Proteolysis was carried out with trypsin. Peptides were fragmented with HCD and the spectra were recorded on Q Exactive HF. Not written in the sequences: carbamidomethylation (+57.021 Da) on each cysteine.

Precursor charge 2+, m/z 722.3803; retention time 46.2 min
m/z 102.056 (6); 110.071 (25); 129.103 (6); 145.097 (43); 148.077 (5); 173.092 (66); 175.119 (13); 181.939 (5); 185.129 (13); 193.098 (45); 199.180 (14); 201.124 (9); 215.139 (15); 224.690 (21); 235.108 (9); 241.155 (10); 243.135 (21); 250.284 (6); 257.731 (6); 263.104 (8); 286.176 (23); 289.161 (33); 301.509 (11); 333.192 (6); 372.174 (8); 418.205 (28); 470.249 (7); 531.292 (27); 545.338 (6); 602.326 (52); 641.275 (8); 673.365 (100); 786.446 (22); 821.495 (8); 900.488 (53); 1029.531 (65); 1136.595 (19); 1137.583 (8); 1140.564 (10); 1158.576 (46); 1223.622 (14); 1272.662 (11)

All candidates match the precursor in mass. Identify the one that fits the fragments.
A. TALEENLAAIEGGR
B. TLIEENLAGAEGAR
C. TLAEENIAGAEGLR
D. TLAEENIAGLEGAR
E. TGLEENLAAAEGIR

A

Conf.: 85%
Next best: TALEENLAALEGGR, probability 15%
Explained peaks, assuming the first: [(175.119, "y1"), (289.161, "y3"), (418.205, "y4"), (531.292, "y5"), (602.326, "y6"), (673.365, "y7"), (786.446, "y8"), (900.488, "y9"), (1029.531, "y10"), (1158.576, "y11"), (173.092, "b2"), (286.176, "b3"), (1140.564, "y11-H2O"), (641.275, "b6-NH3"), (1137.583, "b11-H2O"), (145.097, "a2"), (185.129, "int. AL"), (215.139, "int. LE-CO"), (243.135, "int. LE"), (372.174, "int. LEE"), (102.056, "imm E")]